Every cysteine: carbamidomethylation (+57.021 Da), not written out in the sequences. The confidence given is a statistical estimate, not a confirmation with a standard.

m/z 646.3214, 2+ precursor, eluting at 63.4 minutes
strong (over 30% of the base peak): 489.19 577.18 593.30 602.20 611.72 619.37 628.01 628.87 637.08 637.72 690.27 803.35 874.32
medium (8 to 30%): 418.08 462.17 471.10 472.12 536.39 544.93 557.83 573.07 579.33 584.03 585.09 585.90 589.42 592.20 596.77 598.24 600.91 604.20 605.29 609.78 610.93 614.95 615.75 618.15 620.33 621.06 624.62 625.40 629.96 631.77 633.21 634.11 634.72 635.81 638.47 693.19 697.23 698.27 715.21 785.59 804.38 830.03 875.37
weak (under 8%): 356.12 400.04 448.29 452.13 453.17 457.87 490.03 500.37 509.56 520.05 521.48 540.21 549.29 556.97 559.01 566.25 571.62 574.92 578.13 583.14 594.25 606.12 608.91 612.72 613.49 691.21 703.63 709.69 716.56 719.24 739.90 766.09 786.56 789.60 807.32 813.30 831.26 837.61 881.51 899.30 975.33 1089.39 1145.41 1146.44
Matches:
1) DSNTALLDSVEK	99%
Formula: C53H90N14O23; Monoisotopic mass: 1290.6303 Da; Precursor error: -1.6 ppm; Backbone bonds with an ion: 6 of 11; Order not fixed by the main ion series: D1-T4, S9-E11
Assigned peaks: 462.17 [y4] | 577.18 [y5] | 690.27 [y6] | 803.35 [y7] | 874.32 [y8] | 418.08 [b4] | 489.19 [b5] | 602.20 [b6] | 715.21 [b7] | 1145.41 [b11] | 400.04 [b4-H2O] | 471.10 [b5-H2O] | 697.23 [b7-H2O] | 698.27 [b7-NH3] | 813.30 [b8-NH3] | 899.30 [b9-H2O] | 637.08 [precursor-H2O++] | 490.03 [b5 M+1] | 578.13 [y5 M+1] | 691.21 [y6 M+1] | 804.38 [y7 M+1] | 875.37 [y8 M+1] | 1146.44 [b11 M+1]

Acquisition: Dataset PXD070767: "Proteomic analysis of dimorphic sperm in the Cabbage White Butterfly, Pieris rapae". The sample was prepared from Pieris rapae rapae. Conditions of this sample: health: wild-caught adult male. The protease here was trypsin. Precursors were fragmented using CID; instrument: Orbitrap Fusion Lumos. Fragment tolerance: 0.5 m/z.